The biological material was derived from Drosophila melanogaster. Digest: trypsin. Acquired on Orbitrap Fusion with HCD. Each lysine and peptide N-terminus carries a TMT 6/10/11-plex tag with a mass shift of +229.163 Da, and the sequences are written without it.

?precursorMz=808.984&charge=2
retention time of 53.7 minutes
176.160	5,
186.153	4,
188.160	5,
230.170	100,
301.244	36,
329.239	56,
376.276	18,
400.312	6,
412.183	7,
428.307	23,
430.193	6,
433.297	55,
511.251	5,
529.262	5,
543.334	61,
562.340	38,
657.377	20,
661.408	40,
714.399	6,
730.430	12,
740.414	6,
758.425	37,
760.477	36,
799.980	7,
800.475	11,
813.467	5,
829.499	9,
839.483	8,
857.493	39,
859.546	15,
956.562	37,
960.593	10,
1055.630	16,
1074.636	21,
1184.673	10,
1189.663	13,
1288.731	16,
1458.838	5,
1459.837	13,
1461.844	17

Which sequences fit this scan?
1. VVDNTVVVEGK | confident

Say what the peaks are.
376.276 → y(1) +K
433.297 → y(2) +G
562.340 → y(3) +E
661.408 → y(4) +V
760.477 → y(5) +V
859.546 → y(6) +V
960.593 → y(7) +T
1074.636 → y(8) +N
1189.663 → y(9) +D
1288.731 → y(10) +V
329.239 → b(1) +V
428.307 → b(2) +V
543.334 → b(3) +D
657.377 → b(4) +N
758.425 → b(5) +T
857.493 → b(6) +V
956.562 → b(7) +V
1055.630 → b(8) +V
1184.673 → b(9) +E
740.414 → b(5)-H2O
839.483 → b(6)-H2O
301.244 → a(1)
400.312 → a(2)
730.430 → a(5)
829.499 → a(6)
799.980 → precursor-H2O++
800.475 → precursor-NH3++
430.193 → internal-VDNT
230.170 → tag ion

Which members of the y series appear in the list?
y1, y2, y3, y4, y5, y6, y7, y8, y9 and y10.